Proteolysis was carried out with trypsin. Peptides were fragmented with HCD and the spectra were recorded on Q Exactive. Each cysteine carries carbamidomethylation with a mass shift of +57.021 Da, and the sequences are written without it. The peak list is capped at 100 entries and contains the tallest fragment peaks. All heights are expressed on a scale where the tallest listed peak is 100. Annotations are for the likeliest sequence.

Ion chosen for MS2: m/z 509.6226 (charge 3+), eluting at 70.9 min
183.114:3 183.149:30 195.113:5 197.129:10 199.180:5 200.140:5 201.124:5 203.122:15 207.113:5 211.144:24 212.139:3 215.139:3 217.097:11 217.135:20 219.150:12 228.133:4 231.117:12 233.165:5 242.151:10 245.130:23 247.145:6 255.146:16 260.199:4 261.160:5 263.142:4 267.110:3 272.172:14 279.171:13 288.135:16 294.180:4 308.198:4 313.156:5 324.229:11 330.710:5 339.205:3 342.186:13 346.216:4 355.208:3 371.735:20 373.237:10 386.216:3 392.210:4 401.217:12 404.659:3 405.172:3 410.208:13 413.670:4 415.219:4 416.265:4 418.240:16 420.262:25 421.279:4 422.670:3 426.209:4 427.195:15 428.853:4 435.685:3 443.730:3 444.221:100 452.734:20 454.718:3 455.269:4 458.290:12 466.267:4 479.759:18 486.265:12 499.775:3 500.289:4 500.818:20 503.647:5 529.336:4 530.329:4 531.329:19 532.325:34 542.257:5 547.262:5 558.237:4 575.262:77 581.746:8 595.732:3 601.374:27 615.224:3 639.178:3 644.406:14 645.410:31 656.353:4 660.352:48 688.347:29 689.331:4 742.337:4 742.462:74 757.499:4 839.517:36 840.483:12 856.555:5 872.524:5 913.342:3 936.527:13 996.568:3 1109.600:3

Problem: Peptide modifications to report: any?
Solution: None.

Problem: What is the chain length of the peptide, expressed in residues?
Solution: Number of residues: 13.

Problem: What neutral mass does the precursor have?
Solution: Multiplying (m/z − 1.00728) by 3 gives a neutral mass of 1525.846 Da.

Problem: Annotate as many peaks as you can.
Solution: 272.172 [y2], 532.325 [y4], 645.410 [y5], 742.462 [y6], 371.735 [y6++], 839.517 [y7], 420.262 [y7++], 444.221 [b4], 575.262 [b5], 288.135 [b5++], 688.347 [b6], 255.146 [y2-NH3], 426.209 [b4-H2O], 427.195 [b4-NH3], 558.237 [b5-NH3], 660.352 [a6], 183.149 [internal IP-CO], 195.113 [internal PP], 211.144 [internal IP], 233.165 [internal LF-CO], 245.130 [internal MI], 261.160 [internal LF], 308.198 [internal IPP], 324.229 [internal PLL], 342.186 [internal MIP], 421.279 [internal IPPL]

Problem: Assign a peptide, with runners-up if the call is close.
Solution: RTADMIPPLLFPR (prob. 0.99)

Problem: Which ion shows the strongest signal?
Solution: m/z 444.221: b4, the first 4 residues (RTAD), charge 1+.